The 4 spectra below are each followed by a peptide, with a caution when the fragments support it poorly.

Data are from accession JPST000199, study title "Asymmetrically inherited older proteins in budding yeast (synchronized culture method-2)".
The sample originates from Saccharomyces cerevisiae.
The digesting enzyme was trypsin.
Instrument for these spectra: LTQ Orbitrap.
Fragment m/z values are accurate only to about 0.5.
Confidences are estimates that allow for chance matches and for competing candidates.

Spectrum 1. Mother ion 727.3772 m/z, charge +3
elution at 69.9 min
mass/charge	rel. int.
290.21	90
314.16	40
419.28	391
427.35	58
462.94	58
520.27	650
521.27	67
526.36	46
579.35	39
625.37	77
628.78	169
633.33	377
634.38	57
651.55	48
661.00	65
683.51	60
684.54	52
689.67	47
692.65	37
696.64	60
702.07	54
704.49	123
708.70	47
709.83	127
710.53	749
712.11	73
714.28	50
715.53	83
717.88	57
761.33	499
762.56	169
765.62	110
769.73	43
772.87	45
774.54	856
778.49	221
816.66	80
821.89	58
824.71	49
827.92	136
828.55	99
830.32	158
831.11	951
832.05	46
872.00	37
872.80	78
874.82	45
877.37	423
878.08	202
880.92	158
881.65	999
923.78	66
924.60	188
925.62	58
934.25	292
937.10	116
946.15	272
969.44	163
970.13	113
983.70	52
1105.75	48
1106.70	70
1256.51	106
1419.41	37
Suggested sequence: GGQAIVVHPDYLYGAITEDR[Label:13C(6)] (prob. 0.98)
What each peak is: b4 at 314.16 | b5 at 427.35 | b7 at 625.37 | y12^2 at 709.83 | y13^2 at 778.49 | y14^2 or b16^2 at 827.92 | y15^2 at 877.37 | y16^2 or b18-H2O^2 at 934.25 | y17^2 at 969.44

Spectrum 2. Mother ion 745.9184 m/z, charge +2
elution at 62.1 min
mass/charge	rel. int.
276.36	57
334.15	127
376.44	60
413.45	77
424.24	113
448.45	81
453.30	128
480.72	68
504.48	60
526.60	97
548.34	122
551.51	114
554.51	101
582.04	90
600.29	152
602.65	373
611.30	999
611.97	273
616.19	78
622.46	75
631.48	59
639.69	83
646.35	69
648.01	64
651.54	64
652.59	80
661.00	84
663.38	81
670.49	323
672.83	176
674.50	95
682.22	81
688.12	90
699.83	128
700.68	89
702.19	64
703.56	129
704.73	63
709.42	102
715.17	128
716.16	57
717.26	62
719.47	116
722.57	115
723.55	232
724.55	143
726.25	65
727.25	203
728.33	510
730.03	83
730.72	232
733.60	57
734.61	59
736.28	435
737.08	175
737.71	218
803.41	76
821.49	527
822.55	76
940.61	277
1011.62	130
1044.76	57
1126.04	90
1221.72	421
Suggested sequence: GIVPIALGTDTAGSGR[Label:13C(6)] (prob. 0.99)
What each peak is: y5 at 453.30 | b6 at 551.51 | y6 at 554.51 | y13-H2O^2 at 602.65 | y13^2 at 611.30 | b7-H2O at 646.35 | y14^2 at 661.00 | b8-H2O at 703.56 | b8-H2O isotope at 704.73 | y10 at 940.61 | y11 at 1011.62 | y13 at 1221.72

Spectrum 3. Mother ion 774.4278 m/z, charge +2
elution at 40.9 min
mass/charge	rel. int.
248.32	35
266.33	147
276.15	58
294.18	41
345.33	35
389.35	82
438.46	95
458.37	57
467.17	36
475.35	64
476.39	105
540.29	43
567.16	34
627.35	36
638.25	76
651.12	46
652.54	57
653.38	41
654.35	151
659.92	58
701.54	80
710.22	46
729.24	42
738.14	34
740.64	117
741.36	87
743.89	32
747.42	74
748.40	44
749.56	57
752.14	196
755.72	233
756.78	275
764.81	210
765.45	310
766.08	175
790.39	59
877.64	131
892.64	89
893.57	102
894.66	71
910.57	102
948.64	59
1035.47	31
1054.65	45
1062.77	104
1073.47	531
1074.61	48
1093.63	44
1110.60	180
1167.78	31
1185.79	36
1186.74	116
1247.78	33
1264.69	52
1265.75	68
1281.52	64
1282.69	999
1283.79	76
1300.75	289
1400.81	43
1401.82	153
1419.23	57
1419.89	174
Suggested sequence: K[Label:13C(6)]LNIYQQSEGDLK[Label:13C(6)] (prob. 0.99)
What each peak is: y2 at 266.33 | b3-NH3 at 345.33 | y4 at 438.46 | b4-NH3 at 458.37 | b4 at 475.35 | y11^2 at 651.12 | y6 at 654.35 | b6-NH3 at 749.56 | p-H2O^2 at 765.45 | b7-NH3 at 877.64 | y8-H2O at 892.64 | y8-NH3 at 893.57 | y8 at 910.57 | y9 at 1073.47 | y9 isotope at 1074.61 | b9-NH3 at 1093.63 | b9 at 1110.60 | b10 at 1167.78 | y10 at 1186.74 | b11-H2O at 1264.69 | b11-NH3 at 1265.75 | b11 at 1282.69 | y11 at 1300.75

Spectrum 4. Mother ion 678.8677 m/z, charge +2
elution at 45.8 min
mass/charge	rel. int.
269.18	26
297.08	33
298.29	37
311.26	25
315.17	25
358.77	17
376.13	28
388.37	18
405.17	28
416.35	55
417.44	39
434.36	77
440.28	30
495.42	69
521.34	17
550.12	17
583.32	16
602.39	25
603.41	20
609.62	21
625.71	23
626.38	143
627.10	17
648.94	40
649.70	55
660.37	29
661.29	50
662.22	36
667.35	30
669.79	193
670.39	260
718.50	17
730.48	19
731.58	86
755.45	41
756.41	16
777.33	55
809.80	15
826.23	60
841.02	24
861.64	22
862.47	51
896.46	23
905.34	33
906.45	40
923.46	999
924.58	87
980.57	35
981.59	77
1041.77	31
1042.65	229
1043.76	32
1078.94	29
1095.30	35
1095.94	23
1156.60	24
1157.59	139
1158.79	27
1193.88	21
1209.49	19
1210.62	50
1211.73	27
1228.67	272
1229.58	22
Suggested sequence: K[Label:13C(6)]ADLPAEMLNDK[Label:13C(6)] (prob. 0.80)
What each peak is: b4-H2O at 416.35 | b4 at 434.36 | y4 at 495.42 | b6 at 602.39 | y5 at 626.38 | p-H2O^2 at 669.79 | b7 at 731.58 | y6 at 755.45 | y6 isotope at 756.41 | b8 at 862.47 | y8-NH3 at 906.45 | y8 at 923.46 | y8 isotope at 924.58